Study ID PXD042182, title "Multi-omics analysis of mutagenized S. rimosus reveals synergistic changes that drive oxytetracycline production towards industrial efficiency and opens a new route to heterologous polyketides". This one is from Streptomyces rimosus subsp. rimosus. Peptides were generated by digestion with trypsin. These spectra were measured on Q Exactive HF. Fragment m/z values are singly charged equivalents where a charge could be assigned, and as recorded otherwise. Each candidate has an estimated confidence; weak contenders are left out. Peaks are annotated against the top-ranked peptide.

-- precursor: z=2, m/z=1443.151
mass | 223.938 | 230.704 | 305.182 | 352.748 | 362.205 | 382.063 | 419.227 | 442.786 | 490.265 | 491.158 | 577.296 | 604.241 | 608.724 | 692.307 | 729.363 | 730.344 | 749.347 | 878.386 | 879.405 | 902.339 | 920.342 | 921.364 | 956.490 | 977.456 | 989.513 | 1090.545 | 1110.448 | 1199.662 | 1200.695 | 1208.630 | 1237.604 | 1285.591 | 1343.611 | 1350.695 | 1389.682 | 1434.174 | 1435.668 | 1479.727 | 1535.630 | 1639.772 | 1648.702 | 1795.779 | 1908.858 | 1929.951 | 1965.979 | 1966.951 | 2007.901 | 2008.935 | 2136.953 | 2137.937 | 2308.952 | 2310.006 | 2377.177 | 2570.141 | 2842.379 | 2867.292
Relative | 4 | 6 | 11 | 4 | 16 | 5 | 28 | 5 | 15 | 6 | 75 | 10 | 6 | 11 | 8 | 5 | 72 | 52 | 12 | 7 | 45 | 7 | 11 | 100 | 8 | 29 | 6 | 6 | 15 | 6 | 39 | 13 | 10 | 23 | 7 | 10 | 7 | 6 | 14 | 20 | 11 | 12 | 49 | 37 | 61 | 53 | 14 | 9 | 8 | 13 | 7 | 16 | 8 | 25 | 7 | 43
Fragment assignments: 305.182 (y3 +SAK), 362.205 (y4 +G), 419.227 (y5 +G), 490.265 (y6 +A), 577.296 (y7 +S), 749.347 (y9 +GD), 878.386 (y10 +E), 977.456 (y11 +V), 1090.545 (y12 +I), 1237.604 (y13 +F), 1350.695 (y14 +I), 1479.727 (y15 +E), 1639.772 (y16 +C(+57.02)), 1965.979 (y19 +PTK), 2570.141 (y24), 1285.591 (y24²⁺), 604.241 (b5), 920.342 (b8 +SND), 1535.630 (b13), 1648.702 (b14 +I), 1795.779 (b15 +F), 1908.858 (b16 +I), 2007.901 (b17 +V), 2136.953 (b18 +E), 902.339 (b8-H2O), 491.158 (internal SDC(+57.02)Q), 729.363 (internal PTKC(+57.02)EI)
Proposed peptide: LSDC(+57.02)QSNDPTKC(+57.02)EIFIVEGDSAGGSAK
Est. probability: 99%
Alternative assignments: -
Modifications: carbamidomethylation on C4 and carbamidomethylation on C12
Elemental formula: C118H189N33O47S2
Calculated monoisotopic mass: 2884.2855 Da
Cleavages seen: 16 of 26
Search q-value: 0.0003
Protein match: DNA gyrase subunit B (gyrBR2, A0ABY3Z3I6)
Neutral mass: 2884.287 Da